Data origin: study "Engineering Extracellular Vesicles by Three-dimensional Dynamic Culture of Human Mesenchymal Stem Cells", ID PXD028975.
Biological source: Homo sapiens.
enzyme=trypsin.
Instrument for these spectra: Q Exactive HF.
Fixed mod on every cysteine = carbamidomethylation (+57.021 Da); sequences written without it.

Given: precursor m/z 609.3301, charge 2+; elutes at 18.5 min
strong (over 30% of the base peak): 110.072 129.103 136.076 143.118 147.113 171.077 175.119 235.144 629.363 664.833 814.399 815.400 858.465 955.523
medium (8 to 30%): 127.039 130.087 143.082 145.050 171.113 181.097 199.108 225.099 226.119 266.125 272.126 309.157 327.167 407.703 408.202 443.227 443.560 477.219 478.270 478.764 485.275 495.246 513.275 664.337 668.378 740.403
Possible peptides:
1. VYPTQPSVAQK 85%
Error: +0.4 ppm
Intensity explained: 42%
Bond coverage: 4 of 10
Protein: Collagen alpha-1(I) chain (COL1A1, P02452)
Residues: 1300-1310
Organism: Homo sapiens
Peptide ends: one end was not made by the enzyme
Residues the ladder does not order: V1-Y2, T4-Q5, P6-Q10
Matched peaks: y1-H2O at 129.103 | y1-NH3 at 130.087 | imm Y at 136.076 | y1 at 147.113 | a2 at 235.144 | internal-PTQ-H2O at 309.157 | internal-PTQ at 327.167 | b4-H2O at 443.227 | y9 2+ at 478.270 | y6 at 629.363 | y7-NH3 at 740.403 | y8 at 858.465 | y9 at 955.523